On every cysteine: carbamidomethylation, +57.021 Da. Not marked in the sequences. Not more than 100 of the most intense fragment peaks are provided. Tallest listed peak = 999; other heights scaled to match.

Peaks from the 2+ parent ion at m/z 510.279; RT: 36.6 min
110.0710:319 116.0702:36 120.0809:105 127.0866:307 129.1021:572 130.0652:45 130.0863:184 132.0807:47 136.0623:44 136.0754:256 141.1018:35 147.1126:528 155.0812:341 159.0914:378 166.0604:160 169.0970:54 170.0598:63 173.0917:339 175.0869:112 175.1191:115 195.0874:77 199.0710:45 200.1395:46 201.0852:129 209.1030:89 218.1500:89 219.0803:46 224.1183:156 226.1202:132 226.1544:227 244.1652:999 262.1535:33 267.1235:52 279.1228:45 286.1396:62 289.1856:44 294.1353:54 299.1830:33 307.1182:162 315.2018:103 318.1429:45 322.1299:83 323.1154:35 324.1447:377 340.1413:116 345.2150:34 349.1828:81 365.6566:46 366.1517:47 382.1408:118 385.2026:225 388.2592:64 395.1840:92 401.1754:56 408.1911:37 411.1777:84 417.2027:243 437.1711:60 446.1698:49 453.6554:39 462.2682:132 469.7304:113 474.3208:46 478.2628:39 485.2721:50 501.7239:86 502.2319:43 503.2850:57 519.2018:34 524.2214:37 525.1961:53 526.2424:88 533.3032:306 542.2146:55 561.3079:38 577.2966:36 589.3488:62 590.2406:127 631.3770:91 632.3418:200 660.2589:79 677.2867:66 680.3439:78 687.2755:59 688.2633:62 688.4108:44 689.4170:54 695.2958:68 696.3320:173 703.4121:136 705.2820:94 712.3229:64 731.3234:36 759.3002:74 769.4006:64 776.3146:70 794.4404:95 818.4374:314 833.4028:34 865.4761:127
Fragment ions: 147.1126 y1 +K, 218.1500 y2 +A, 289.1856 y3 +A, 388.2592 y4 +V, 503.2850 y5 +D, 631.3770 y6 +K, 794.4404 y7 +Y, 865.4761 y8 +A, 155.0812 b2 +GP, 226.1202 b3 +A, 129.1021 y1-18, 130.0863 y1-17, 200.1395 y2-18, 485.2721 y5-18, 127.0866 a2, 136.0754 immonium Y
Candidates, best first:
#1 GPAYKDVAAK (99%)
Chemical formula: C46H74N12O14
Calculated mass: 1018.5447 Da
Explained intensity: 25%
Cleavages seen: 8 of 9
Protein: Cytochrome c551/c552 h16_A3570 (Rmet_3424, Q1LHT0)
Measured neutral mass: 1018.543 Da
Cleavage: one end was not made by the enzyme
Stretches of unproven order: G1-P2

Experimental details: The biological source of the sample is Cupriavidus metallidurans CH34. The protein sample was treated with trypsin for digestion. Fragmentation was carried out by HCD, with Orbitrap Exploris 480 as the instrument.